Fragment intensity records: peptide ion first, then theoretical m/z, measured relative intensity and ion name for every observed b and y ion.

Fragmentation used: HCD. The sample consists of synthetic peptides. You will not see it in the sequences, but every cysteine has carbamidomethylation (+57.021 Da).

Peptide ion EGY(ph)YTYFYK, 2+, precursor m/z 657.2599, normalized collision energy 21
147.113	25	y1
187.071	3	b2
310.176	65	y2
430.101	6	b3
457.245	100	y3
564.228	8	y7^2
592.739	11	y8^2
593.164	2	b4
620.308	68	y4
694.212	2	b5
721.356	58	y5
857.275	1	b6
884.419	36	y6
1127.448	10	y7
1167.407	2	b8
1184.470	3	y8

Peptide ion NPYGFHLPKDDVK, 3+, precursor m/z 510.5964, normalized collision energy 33
147.113	45	y1
212.103	6	b2
246.181	100	y2
351.195	16	y6^2
358.661	3	b6^2
361.208	8	y3
375.166	5	b3
407.737	4	y7^2
476.267	14	y8^2
549.801	6	y9^2
578.311	53	y10^2
585.291	2	b10^2
604.330	6	y5
642.804	3	b11^2
659.843	26	y11^2
701.383	68	y6
708.370	11	y12^2
814.467	11	y7
829.399	2	b7
951.526	3	y8

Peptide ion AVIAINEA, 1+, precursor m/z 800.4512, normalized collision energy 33
171.113	23	b2
219.098	3	y2
284.197	97	b3
333.140	12	y3
355.234	100	b4
446.225	3	y4
468.318	8	b5
517.262	1	y5
582.361	2	b6
711.404	5	b7

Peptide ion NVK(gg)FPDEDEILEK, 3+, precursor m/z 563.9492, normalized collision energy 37
147.113	53	y1
214.119	34	b2
228.632	3	b3^2
276.155	59	y2
389.239	100	y3
456.257	35	b3
502.324	53	y4
544.261	39	y9^2
603.325	18	b4
617.796	6	y10^2
631.366	40	y5
746.393	44	y6
875.436	39	y7
990.463	39	y8
1087.515	92	y9
1234.584	12	y10

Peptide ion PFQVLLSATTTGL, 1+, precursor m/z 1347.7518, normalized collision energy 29
245.128	9	b2
290.171	1	y3
373.187	94	b3
391.219	1	y4
472.255	87	b4
492.266	2	y5
585.340	100	b5
650.336	2	y7
698.424	72	b6
763.420	5	y8
785.456	28	b7
856.493	17	b8
876.504	3	y9
957.540	17	b9
975.572	1	y10
1058.588	3	b10
1159.636	2	b11
1216.657	2	b12

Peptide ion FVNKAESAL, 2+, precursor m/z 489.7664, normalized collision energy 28
132.102	62	y1
203.139	19	y2
247.144	32	b2
290.171	4	y3
345.184	2	b6^2
361.187	4	b3
388.701	7	b7^2
424.219	4	b8^2
489.282	19	b4
490.251	12	y5
560.319	6	b5
618.346	9	y6
689.362	14	b6
732.389	100	y7
776.394	26	b7
831.457	17	y8
847.431	34	b8

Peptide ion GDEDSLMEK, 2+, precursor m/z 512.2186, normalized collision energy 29
147.113	35	y1
173.056	77	b2
276.155	40	y2
302.098	10	b3
304.160	1	y5^2
407.196	54	y3
417.125	4	b4
483.708	3	y8^2
504.157	1	b5
520.280	24	y4
607.312	75	y5
617.241	2	b6
722.339	100	y6
851.382	81	y7

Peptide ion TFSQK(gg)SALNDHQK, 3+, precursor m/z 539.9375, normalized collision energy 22
249.123	16	b2
275.171	2	y2
336.155	1	b3
377.696	2	y6^2
412.230	1	y3
456.730	2	y8^2
527.257	2	y4
577.799	5	y9^2
641.300	6	y5
641.829	5	y10^2
672.321	2	b11^2
685.345	100	y11^2
736.350	2	b12^2
754.384	4	y6
758.879	7	y12^2
825.421	2	y7
864.421	2	b7
912.453	2	y8

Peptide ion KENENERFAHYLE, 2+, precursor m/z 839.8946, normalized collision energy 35
148.060	20	y1
258.145	13	b2
261.145	29	y2
559.765	8	b9^2
561.267	9	y4
628.294	100	b10^2
709.826	80	b11^2
711.326	6	y11^2
766.368	26	b12^2
775.847	5	y12^2
900.417	9	b7
935.473	9	y7
1047.485	5	b8
1064.516	9	y8
1118.522	21	b9
1178.559	11	y9
1255.581	11	b10
1421.644	7	y11

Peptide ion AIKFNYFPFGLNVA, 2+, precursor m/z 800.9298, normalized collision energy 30
185.128	14	b2
189.123	44	y2
303.166	18	y3
313.223	10	b3
442.737	5	b7^2
460.292	29	b4
473.272	2	y5
491.263	6	b8^2
564.797	4	b9^2
574.335	17	b5
593.308	16	b10^2
620.340	5	y6
649.850	5	b11^2
706.872	3	b12^2
717.393	100	y7
737.398	48	b6
756.406	13	b13^2
864.461	24	y8
884.466	83	b7
981.519	6	b8
1128.588	18	b9
1185.609	37	b10
1298.693	19	b11
1412.736	21	b12
1416.731	4	y12

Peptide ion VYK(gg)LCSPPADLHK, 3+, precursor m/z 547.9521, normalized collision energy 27
147.113	10	y1
263.139	18	b2
284.172	5	y2
340.690	10	y6^2
389.216	88	y7^2
397.256	5	y3
432.732	5	y8^2
433.215	7	b6^2
481.742	5	b7^2
505.277	10	b3
512.283	12	y4
569.290	7	y10^2
583.320	9	y5
618.361	14	b4
680.373	100	y6
690.359	46	y11^2
771.890	29	y12^2
777.425	90	y7
864.457	26	y8
865.424	38	b6
1024.488	11	y9
1137.572	6	y10

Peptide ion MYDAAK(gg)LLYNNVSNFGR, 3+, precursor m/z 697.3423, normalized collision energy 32
175.119	4	y1
232.140	9	y2
295.111	15	b2
379.209	10	y3
410.138	23	b3
481.175	6	b4
493.252	15	y4
535.754	1	y9^2
552.212	5	b5
580.284	100	y5
679.352	29	y6
706.337	1	b11^2
769.907	4	y12^2
793.395	33	y7
805.426	3	y13^2
898.458	2	y15^2
907.434	51	b7
1020.518	4	b8
1070.501	47	y9
1183.582	35	b9
1296.670	24	y11